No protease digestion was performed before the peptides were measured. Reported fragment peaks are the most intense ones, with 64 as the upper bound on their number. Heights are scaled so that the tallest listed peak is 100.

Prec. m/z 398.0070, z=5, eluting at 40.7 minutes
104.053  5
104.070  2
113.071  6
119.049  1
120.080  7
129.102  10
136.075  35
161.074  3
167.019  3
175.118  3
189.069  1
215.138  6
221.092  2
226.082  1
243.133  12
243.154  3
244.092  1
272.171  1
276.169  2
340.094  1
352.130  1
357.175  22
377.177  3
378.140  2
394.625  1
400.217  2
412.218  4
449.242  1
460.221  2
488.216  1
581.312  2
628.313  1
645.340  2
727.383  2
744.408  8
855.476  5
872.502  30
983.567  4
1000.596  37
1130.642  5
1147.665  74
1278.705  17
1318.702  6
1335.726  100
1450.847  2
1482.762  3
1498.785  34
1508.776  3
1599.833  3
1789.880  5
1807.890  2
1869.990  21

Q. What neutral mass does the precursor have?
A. (m/z − 1.00728) × 5 = 1984.999 Da.

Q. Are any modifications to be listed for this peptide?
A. No modifications to list.

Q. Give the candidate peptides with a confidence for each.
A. LENMYGMFKKVNARER - 99%

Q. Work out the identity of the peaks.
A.
- 1335.726: y11
- 1147.665: y9
- 1000.596: y8
- 136.075: immonium Y
- 1498.785: y12
- 872.502: y7
- 357.175: b3
- 1278.705: y10
- 243.133: b2
- 744.408: y6
- 120.080: immonium F
- 1318.702: y11-NH3
- 215.138: a2
- 104.053: immonium M
- 855.476: y7-NH3
- 1130.642: y9-NH3
- 983.567: y8-NH3
- 161.074: internal-GM-CO
- 175.118: y1
- 645.340: y5
- 221.092: internal-YG
- 727.383: y6-NH3
- 276.169: internal-FK
- 460.221: a4
- 628.313: y5-NH3
- 189.069: internal-GM
- 488.216: b4
- 244.092: internal-EN
- 226.082: internal-EN-H2O
- 352.130: internal-MYG

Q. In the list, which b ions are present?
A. b2, b3 and b4.